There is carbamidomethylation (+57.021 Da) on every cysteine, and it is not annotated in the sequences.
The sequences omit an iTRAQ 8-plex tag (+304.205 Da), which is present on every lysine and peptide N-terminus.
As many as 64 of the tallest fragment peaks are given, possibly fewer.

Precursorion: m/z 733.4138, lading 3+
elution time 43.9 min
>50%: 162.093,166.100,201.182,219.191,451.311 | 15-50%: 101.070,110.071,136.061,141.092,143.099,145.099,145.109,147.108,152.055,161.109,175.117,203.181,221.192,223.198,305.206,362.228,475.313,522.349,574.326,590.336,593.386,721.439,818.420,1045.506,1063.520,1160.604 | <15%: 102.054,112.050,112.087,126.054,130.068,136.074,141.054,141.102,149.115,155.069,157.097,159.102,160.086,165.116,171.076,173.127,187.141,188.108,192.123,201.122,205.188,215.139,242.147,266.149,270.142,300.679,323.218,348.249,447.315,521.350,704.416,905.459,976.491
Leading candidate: GLDGGNSASLSTLQAAK - high, 99%
Elemental formula: C79[13C]14H160N26[15N]2O32
Precursor error: +1.4 ppm
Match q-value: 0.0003
Observed mass: 2197.220 Da
Residues whose order the peaks leave open: G4-N6, L10-L13
Fragment matches:
y1: 451.311
y2: 522.349
y3: 593.386
y4: 721.439
b1: 362.228
b2: 475.313
b3: 590.336
b6: 818.420
b7: 905.459
b8: 976.491
b9: 1063.520
y4-NH3: 704.416
b9-H2O: 1045.506
a2: 447.315
immonium Q: 101.070

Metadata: Species: Drosophila melanogaster. Proteolytic enzyme: trypsin. Measured on Q Exactive HF (HCD).